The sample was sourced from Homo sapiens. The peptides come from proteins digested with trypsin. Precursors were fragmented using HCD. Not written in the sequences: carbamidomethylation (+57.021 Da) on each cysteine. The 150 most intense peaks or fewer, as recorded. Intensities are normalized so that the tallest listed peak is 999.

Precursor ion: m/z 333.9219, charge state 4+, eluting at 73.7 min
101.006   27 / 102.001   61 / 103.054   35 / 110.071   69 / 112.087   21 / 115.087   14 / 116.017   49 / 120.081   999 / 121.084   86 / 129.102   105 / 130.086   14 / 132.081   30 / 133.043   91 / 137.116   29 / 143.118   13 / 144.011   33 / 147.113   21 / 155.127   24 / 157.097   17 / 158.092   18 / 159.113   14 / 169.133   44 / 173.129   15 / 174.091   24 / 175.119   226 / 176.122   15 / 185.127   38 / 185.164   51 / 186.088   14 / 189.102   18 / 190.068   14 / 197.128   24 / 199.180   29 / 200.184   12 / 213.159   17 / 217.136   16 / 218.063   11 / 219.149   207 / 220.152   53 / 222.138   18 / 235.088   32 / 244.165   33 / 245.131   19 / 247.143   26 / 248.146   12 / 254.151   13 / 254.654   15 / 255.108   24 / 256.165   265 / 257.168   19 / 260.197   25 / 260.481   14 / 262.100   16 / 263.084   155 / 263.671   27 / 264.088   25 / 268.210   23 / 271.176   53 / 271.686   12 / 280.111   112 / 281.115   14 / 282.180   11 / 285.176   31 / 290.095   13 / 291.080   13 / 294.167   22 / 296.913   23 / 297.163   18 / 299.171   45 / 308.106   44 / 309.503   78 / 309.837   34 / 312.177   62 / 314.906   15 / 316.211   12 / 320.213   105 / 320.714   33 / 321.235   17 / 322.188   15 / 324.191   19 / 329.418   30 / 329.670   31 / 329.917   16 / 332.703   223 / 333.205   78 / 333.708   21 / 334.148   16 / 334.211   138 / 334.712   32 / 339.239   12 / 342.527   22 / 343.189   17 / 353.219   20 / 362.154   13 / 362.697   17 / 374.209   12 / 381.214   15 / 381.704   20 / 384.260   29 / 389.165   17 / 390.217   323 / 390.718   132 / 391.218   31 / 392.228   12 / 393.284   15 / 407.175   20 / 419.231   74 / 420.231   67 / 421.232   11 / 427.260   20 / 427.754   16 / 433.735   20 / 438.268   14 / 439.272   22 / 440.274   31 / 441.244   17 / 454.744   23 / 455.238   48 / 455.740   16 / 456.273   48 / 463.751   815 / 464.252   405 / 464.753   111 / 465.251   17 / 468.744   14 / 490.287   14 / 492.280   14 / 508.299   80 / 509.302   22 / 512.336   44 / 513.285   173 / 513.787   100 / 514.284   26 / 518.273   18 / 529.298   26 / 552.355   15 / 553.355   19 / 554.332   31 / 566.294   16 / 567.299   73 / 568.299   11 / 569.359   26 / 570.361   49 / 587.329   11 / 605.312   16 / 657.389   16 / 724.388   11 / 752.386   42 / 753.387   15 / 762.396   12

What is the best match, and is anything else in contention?
- CFVFDRPVHR	99%

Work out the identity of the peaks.
immonium H (110.07); immonium R-NH3 (112.09); immonium F (120.08); immonium F 13C (121.08); a1 (133.04); y1-NH3 (158.09); internal PV-CO (169.13); y1 (175.12); y1 13C (176.12); internal PV (197.13); internal FV-CO (219.15); internal FV-CO 13C (220.15); y5^3+ (222.14); internal FV (247.14); y4^2+ (254.65); y6^3+ (260.48); a2 (280.11); a2 13C (281.12); b2-H2O (290.10); y2-H2O (294.17); b2 (308.11); y7^3+ (309.50); y7^3+ 13C (309.84); y2 (312.18); y5-NH3^2+ (324.19); prec-H2O^4+ (329.42); prec-H2O^4+ 13C (329.67); y8^3+ (342.53); y6-H2O^2+ (381.21); y6-NH3^2+ (381.70); b3-H2O (389.17); y6^2+ (390.22); y6^2+ 13C (390.72); y6^2+ 13C2 (391.22); b3 (407.18); y7-H2O^2+ (454.74); y7-NH3^2+ (455.24); y7-NH3^2+ 13C (455.74); y7^2+ (463.75); y7^2+ 13C (464.25); y7^2+ 13C2 (464.75); y7^2+ 13C3 (465.25); y4-H2O (490.29); y4 (508.30); y4 13C (509.30); y8^2+ (513.29); y8^2+ 13C (513.79); y8^2+ 13C2 (514.28); internal VFDR (518.27); y6-NH3 (762.40)

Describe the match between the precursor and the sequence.
Calculation gives m/z 333.9212, hence an error of +2.1 ppm.

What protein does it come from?
Guanylate-binding protein 1 (GBP1, P32455), residues 235 to 244.

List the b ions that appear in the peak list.
b2 and b3.